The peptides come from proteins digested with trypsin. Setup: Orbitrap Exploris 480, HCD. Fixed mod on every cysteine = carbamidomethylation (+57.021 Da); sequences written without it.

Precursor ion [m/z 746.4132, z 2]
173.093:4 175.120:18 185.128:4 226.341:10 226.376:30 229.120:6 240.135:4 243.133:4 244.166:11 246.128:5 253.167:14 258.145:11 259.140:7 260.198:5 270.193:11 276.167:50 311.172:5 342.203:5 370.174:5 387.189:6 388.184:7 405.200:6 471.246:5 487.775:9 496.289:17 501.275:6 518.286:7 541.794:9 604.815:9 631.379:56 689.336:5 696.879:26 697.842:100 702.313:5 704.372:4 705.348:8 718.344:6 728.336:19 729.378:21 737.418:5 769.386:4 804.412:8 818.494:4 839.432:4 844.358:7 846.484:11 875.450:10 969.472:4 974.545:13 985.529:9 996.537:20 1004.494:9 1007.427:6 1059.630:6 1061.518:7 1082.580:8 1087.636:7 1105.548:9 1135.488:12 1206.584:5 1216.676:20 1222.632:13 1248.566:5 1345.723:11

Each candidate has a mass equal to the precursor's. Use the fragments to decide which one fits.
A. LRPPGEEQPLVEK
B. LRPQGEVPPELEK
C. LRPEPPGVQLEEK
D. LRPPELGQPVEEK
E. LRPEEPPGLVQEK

C (LRPEPPGVQLEEK). b and y ions matched in the spectrum: 4 for A, 7 for B, 12 for C, 7 for D and 6 for E.

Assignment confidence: 0.99
Fragment ions:
405.200: y3
518.286: y4
996.537: y9
1222.632: y11
270.193: b2
496.289: b4
846.484: b8
974.545: b9
487.775: b9^2
1087.636: b10
1216.676: b11
1345.723: b12
258.145: y2-18
387.189: y3-18
253.167: b2-17
818.494: a8
1059.630: a10
737.418: precursor-18^2
Probably co-isolated: GETTTEAVDAATAEK (2+, m/z 747.35): y7 705.348, y8 804.412, y9 875.450, y10 1004.494, y12 1206.584